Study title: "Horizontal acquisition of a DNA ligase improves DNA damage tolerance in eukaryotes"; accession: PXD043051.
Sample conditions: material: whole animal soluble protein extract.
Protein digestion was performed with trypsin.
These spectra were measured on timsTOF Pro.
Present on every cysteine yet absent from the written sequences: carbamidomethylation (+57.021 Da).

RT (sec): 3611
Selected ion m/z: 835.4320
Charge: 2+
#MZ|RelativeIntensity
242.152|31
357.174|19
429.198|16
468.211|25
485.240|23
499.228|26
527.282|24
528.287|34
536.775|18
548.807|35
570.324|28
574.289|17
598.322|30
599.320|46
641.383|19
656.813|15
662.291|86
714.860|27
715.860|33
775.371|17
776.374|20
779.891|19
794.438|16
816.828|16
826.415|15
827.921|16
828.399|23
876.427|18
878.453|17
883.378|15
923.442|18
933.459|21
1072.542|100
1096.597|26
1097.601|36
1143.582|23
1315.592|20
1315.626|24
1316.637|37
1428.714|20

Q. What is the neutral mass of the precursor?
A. 1668.849 Da = 2 × (m/z − 1.00728).

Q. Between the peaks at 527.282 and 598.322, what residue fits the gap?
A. The interval measures 71.040 and matches alanine (A), residue mass 71.037.

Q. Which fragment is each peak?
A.
b2+: 242.152
internal-IGDA: 357.174
y4+: 499.228
b5+: 527.282
y9++: 536.775
a6+: 570.324
b6+: 598.322
y5+: 662.291
y13++: 714.860
y6+: 775.371
b8+: 794.438
y7+: 876.427
b9-NH3+: 878.453
y9+: 1072.542
y10+: 1143.582
y12+: 1315.626
y12+ 13C: 1316.637
y13+: 1428.714

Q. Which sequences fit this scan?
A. LQIGDAPVTIYNTQH
Probability correct: 99%

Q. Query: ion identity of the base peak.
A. Ion y9+ is the peak at m/z 1072.542: the last 9 residues (PVTIYNTQH), charge 1+.